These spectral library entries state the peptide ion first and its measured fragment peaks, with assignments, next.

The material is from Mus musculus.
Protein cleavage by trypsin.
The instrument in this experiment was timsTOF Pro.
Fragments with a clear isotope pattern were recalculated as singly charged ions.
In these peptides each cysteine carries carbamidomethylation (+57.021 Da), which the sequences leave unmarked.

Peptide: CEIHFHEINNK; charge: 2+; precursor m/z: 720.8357
240.096 31
273.054 25
276.168 23
290.075 36 b2
358.168 33 y3-17
375.196 56 y3
377.142 28
392.120 23
398.681 25
415.182 18
434.668 21
471.254 21 y4-17
482.247 22
488.286 22 y4
493.725 23
498.219 52
512.221 22
519.759 66 y8^2+
540.222 37 b4
542.577 29
559.277 29
570.263 23
571.247 26
582.268 52
591.263 25
623.307 20
628.744 51
635.731 28
655.756 28
662.811 36
684.965 32
687.289 62 b5
695.797 37
703.812 33
722.835 29
722.912 36
754.378 25 y6
755.377 36
760.305 25
768.311 23
796.345 21
824.346 25 b6
831.410 69
849.383 31
867.419 18
901.462 24 y7
904.452 19
939.335 19
953.378 55 b7
1022.487 18
1024.944 23
1038.500 73 y8
1066.479 43 b8
1130.507 39
1199.568 28
1217.487 34
1275.611 49
1293.550 51
1295.545 22
1397.653 25
1422.631 133
1423.536 90
1440.537 92
1440.664 1000 precursor
How sure: 0.99

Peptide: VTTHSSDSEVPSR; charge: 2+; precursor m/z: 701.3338
248.082 24
284.155 18 b3-18
290.097 34 internal SSD
343.181 16
356.189 19
359.195 62
393.219 41
398.216 15
439.224 26 b4
458.270 14 y4
487.301 21
498.259 18
526.255 43 b5
532.742 23
540.234 27
541.301 23
541.751 24 y10-18^2+
544.237 27
547.226 21
553.235 24
574.748 22
614.292 18
621.265 21
625.225 19
633.782 19
645.262 34
651.757 18
672.775 17
674.348 198 y6
679.836 19
693.350 54
693.838 22
728.317 43 b7
742.295 23
766.319 15
773.347 19
789.370 101 y7
815.371 22
858.397 29 y8-18
876.406 273 y8
886.387 20
926.377 48 b9-18
944.379 38 b9
945.420 52 y9-18
949.294 18
963.445 338 y9
989.416 16
1031.477 20
1043.472 37 b10
1044.458 15
1091.471 23
1100.492 335 y10
1128.534 22
1146.547 18
1183.534 117 y11-18
1201.552 27 y11
1202.546 237
1276.587 35
1288.666 14
1302.584 138 y12
1339.617 25
1365.642 92
1383.647 147
1401.661 1000 precursor
How sure: 0.99

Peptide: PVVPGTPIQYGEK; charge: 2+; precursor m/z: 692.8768
296.194 139 b3
328.187 16
333.176 22 y3
375.226 17
406.186 17
426.162 15
466.263 18 internal PGTPI
483.291 19
496.239 64 y4
502.264 23 internal PIQY
509.243 15
513.269 23
524.271 19
545.279 172 y10^2+
565.314 19
570.779 33
594.326 23 internal PGTPIQ
594.813 68 y11^2+
595.327 36
613.318 32
613.782 18
619.753 23
624.298 95 y5
644.305 57
654.710 16
673.363 15
683.775 20
703.388 21
737.376 19 y6
757.381 38
788.425 18
817.364 20
834.434 220 y7
917.464 26 y8-18
935.486 22 y8
946.415 35
947.398 22
950.486 21
957.489 21
961.525 32
962.475 25
969.507 18
992.505 113 y9
1047.520 21
1070.484 17
1071.548 34 y10-18
1072.538 20 y10-17
1089.558 1000 y10
1140.557 42
1141.544 31
1188.624 129 y11
1207.577 18
1288.630 23
1340.656 27
1342.637 47
1365.724 35
1367.674 27
1384.621 132
1384.739 120 precursor
1386.683 257
1387.587 30
1520.907 18
1567.831 23
1947.995 17
How sure: 0.99